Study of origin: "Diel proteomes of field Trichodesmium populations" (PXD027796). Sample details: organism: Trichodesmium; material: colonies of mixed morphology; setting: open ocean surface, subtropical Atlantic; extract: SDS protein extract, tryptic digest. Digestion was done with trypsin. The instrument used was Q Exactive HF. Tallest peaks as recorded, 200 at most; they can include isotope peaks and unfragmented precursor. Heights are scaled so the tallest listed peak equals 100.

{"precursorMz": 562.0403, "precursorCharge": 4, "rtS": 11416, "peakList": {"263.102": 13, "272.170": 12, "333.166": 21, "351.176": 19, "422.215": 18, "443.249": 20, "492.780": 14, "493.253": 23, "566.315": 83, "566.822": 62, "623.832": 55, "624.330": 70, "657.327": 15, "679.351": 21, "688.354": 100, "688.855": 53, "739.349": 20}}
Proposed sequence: NVHAAYTLEDFVQSLERPR
P(correct): 99%
Elemental formula: C99H153N29O31; Error: +1.5 ppm; Backbone bonds with an ion: 9 of 18; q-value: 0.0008
Annotated peaks: internal DF at 263.102, y2 at 272.170, b3-H2O at 333.166, b3 at 351.176, b4 at 422.215, y7++ at 443.249, y8++ at 492.780, b5 at 493.253, y9++ at 566.315, y10++ at 623.832, y10++ 13C at 624.330, y11-H2O++ at 679.351, y11++ at 688.354, y11++ 13C at 688.855, b7-H2O at 739.349